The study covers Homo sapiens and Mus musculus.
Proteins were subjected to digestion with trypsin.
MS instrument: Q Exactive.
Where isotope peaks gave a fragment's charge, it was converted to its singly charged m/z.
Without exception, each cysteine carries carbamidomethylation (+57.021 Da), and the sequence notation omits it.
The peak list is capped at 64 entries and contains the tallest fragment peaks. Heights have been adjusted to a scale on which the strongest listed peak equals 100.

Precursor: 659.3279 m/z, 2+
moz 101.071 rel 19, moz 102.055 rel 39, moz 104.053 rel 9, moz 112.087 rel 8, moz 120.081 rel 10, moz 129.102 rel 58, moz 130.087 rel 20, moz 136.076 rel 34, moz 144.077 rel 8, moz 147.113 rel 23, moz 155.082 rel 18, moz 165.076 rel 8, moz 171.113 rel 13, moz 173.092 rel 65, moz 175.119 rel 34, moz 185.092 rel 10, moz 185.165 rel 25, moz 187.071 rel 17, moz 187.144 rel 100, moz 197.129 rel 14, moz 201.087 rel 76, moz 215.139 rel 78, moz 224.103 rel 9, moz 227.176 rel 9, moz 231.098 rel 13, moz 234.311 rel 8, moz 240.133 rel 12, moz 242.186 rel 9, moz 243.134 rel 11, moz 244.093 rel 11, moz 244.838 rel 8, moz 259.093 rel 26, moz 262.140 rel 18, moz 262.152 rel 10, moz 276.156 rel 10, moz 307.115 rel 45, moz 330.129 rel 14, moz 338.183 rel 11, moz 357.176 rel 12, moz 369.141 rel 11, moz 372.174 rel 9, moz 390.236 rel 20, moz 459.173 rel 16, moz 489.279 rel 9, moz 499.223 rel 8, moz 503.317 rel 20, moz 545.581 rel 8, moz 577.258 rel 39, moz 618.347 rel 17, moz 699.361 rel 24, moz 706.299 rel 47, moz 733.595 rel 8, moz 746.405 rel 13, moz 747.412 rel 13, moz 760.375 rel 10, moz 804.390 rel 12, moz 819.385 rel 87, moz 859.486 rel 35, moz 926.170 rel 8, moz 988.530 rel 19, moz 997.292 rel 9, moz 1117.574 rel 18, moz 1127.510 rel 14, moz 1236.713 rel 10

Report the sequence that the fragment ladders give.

The uncharged mass of the precursor at m/z 659.3279 (2+) is 1316.641 Da.

y ladder, read from the C-terminal end, beginning with water plus a proton (19.018):
y1 147.113: +128.095 = K
y2 262.140: +115.027 = D
y3 390.236: +128.096 = K
y4 503.317: +113.081 = L/I
y5 618.347: +115.030 = D
y6 746.405: +128.058 = Q
y7 859.486: +113.081 = L/I
y8 988.530: +129.044 = E
y9 1117.574: +129.044 = E
Gap from the last y ion to MH+: 200.07 = a gap consistent with A + E

b ladder (N-terminus first), start = proton (1.007):
b2 201.087: +200.080 = a gap consistent with A + E
b3 330.129: +129.042 = E
b4 459.173: +129.044 = E

So far the sequence reads [gap 200.080]EELQDLKDK, with masses in place of the unread parts. Read L as L or I.

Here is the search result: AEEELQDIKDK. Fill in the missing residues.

The gap of 200.080 is AE, calculated 200.080.
Whole peptide: calculated 1316.646 Da, measured 1316.641.

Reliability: 0.99
Assignments: 101.071 -> Q immonium; 102.055 -> E immonium; 129.102 -> y1-H2O; 130.087 -> y1-NH3; 147.113 -> y1; 173.092 -> a2; 201.087 -> b2; 262.140 -> y2; 330.129 -> b3; 357.176 -> internal LQD; 372.174 -> internal EEL; 390.236 -> y3; 459.173 -> b4; 503.317 -> y4; 618.347 -> y5; 746.405 -> y6; 859.486 -> y7; 988.530 -> y8; 1117.574 -> y9